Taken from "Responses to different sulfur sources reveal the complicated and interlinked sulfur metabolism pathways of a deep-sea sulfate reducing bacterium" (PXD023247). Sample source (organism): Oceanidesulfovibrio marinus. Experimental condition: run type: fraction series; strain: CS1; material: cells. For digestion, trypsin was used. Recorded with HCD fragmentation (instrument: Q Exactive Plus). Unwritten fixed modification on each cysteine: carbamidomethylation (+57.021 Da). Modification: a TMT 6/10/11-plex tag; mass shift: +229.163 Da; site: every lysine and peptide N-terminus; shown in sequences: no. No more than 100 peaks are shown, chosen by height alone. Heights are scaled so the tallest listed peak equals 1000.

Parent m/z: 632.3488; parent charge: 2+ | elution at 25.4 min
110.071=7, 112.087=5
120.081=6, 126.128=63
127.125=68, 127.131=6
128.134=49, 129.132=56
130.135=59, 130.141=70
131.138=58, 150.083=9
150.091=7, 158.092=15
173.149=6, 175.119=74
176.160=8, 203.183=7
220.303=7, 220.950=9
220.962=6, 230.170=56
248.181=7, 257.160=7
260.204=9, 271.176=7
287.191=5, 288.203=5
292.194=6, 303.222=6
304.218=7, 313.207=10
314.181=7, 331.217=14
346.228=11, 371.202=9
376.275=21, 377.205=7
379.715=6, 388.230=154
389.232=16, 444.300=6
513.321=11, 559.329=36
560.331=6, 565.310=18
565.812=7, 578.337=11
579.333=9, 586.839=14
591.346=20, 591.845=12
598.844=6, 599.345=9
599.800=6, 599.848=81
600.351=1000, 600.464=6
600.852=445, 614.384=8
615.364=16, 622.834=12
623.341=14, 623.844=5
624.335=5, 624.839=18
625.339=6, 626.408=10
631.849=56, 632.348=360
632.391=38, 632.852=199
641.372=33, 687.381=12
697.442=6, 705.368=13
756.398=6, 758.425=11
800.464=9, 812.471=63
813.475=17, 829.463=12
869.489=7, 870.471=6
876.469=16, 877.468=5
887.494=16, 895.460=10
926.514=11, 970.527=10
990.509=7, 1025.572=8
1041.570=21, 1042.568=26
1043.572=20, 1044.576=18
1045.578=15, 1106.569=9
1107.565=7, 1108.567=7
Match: M[Oxidation]SILADGGVR
P(correct): 0.80
Neutral mass: 1262.683 Da
Assigned peaks: 112.087: imm. R-NH3; 126.128: tag reporter; 127.125: tag reporter; 127.131: tag reporter; 128.134: tag reporter; 129.132: tag reporter; 130.135: tag reporter; 130.141: tag reporter; 131.138: tag reporter; 158.092: y_1-NH3; 175.119: y_1; 230.170: cleaved tag; 257.160: y_2-NH3; 314.181: y_3-NH3; 371.202: y_4-NH3; 377.205: b_1; 388.230: y_4; 389.232: y_4 isotope; 513.321: b_3-CH4SO; 600.351: prec-CH4SO++; 600.852: prec-CH4SO++ isotope; 623.341: prec-H2O++; 623.844: prec-H2O++ isotope; 626.408: b_4-CH4SO; 632.348: prec++; 632.852: prec++ isotope; 687.381: y_7; 697.442: b_5-CH4SO; 800.464: y_8; 812.471: b_6-CH4SO; 813.475: b_6-CH4SO isotope; 869.489: y_9-H2O; 870.471: y_9-NH3; 876.469: b_6; 877.468: b_6 isotope; 887.494: y_9; 926.514: b_8-CH4SO; 990.509: b_8
Apparently also in the isolation window: TLDGAAAM[Oxidation]LR (2+, m/z 632.35): 288.203: y_2; 444.300: b_2; 559.329: b_3; 705.368: y_7; 758.425: b_6; 829.463: b_7